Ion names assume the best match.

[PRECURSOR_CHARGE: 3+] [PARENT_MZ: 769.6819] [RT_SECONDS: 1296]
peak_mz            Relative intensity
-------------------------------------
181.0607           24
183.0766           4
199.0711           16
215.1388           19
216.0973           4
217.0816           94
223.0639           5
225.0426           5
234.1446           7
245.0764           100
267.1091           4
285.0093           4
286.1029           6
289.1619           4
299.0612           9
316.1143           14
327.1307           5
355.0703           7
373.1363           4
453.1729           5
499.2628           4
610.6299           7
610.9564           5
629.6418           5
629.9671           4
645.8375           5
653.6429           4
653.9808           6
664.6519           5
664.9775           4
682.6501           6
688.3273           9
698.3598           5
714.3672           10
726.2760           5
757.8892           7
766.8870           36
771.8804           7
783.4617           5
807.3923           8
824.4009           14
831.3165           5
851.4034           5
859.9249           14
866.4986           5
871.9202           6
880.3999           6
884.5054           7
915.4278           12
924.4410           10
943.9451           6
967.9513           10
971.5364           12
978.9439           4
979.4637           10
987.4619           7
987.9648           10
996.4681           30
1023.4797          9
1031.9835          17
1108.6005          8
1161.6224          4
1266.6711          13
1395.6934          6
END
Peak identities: y2 234.1446, y5 499.2628, y7 783.4617, y8 884.5054, y9 971.5364, y10 1108.6005, y12 1266.6711, y13 1395.6934, y13²⁺ 698.3598, y14²⁺ 766.8870, y15²⁺ 824.4009, y16²⁺ 859.9249, y17²⁺ 924.4410, y18²⁺ 967.9513, y19²⁺ 996.4681, y19³⁺ 664.6519, y20²⁺ 1031.9835, y20³⁺ 688.3273, b2 245.0764, b3 316.1143, b4 373.1363, y8-H2O 866.4986, y14-H2O²⁺ 757.8892, y16-NH3²⁺ 851.4034, y17-H2O²⁺ 915.4278, y19-H2O²⁺ 987.4619, y19-NH3²⁺ 987.9648, y20-NH3²⁺ 1023.4797, a2 217.0816, AGS internal 216.0973, HE internal 267.1091, EADH internal 453.1729
Proposed sequence: DEAGSEADHEGTHSTKRGHAKS, 99%
Mods: none | Precursor mass error: -1.4 ppm | Bond coverage: 15 of 21 | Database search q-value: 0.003 | From protein: Fibrinogen alpha chain (FGA, P02671) | Measured neutral mass: 2306.024 Da | Residues the ladder does not order: D1-E2, G11-T12, K16-R17, G18-A20, K21-S22

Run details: Sample origin: Homo sapiens. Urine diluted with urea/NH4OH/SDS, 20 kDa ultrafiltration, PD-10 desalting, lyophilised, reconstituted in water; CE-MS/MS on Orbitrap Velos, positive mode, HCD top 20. Sample details: material: urine; method: CE-MS/MS, Orbitrap Velos, positive mode, HCD. No protease was used to prepare these peptides.